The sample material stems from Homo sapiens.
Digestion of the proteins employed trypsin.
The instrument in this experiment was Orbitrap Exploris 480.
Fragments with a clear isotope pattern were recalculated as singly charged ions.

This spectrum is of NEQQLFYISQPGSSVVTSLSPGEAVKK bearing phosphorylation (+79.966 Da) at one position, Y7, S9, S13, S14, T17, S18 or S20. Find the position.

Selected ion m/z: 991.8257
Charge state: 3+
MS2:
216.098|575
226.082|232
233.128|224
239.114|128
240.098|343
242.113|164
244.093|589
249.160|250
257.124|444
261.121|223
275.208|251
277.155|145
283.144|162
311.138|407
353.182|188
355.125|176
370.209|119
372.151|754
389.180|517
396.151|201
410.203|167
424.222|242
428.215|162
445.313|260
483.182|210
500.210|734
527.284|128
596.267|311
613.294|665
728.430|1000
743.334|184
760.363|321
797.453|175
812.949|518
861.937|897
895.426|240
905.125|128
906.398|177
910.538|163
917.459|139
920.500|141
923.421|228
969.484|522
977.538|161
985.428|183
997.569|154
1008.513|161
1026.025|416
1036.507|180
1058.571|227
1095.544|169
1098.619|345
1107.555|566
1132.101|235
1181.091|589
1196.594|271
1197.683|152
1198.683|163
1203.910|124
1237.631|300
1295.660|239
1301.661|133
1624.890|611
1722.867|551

For y8 at 895.426 and y9 at 1008.513, S20 gives a match and placement on S18 gives none. For y8 at 895.426, y9 at 1008.513 and y10 at 1095.544, S20 gives a match and placement on T17 gives none. Localization to S20 is in line with y8 at 895.426, y11 at 1196.594 and y12 at 1295.660; localization to S14 is not. The site turns out to be S20: NEQQLFYISQPGSSVVTSLS(ph)PGEAVKK.

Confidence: 0.99
Explained peaks: 216.098 [a2], 226.082 [b2-H2O], 242.113 [internal PGS], 244.093 [b2], 249.160 [internal YI-CO], 257.124 [internal QQ], 275.208 [y2], 277.155 [internal YI], 283.144 [internal FY-CO], 311.138 [internal FY], 355.125 [b3-NH3], 370.209 [internal QQL], 372.151 [b3], 424.222 [internal LFY], 428.215 [internal PGSSV], 445.313 [y4], 483.182 [b4-NH3], 500.210 [b4], 527.284 [internal PGSSVV], 596.267 [b5-NH3], 613.294 [b5], 728.430 [y7], 743.334 [b6-NH3], 760.363 [b6], 797.453 [y8-H3PO4], 812.949 [y17-H3PO4++], 861.937 [y17++], 895.426 [y8], 906.398 [b7-NH3], 910.538 [y9-H3PO4], 917.459 [y18-NH3++], 920.500 [y19-H3PO4++], 923.421 [b7], 969.484 [y19++], 997.569 [y10-H3PO4], 1008.513 [y9], 1026.025 [y20++], 1036.507 [b8], 1058.571 [y21-H3PO4++], 1095.544 [y10], 1098.619 [y11-H3PO4], 1107.555 [y21++], 1132.101 [y22-H3PO4++], 1181.091 [y22++], 1196.594 [y11], 1197.683 [y12-H3PO4], 1198.683 [y12-H3PO4 isotope], 1237.631 [y23++], 1295.660 [y12], 1301.661 [y24++], 1624.890 [y17-H3PO4], 1722.867 [y17]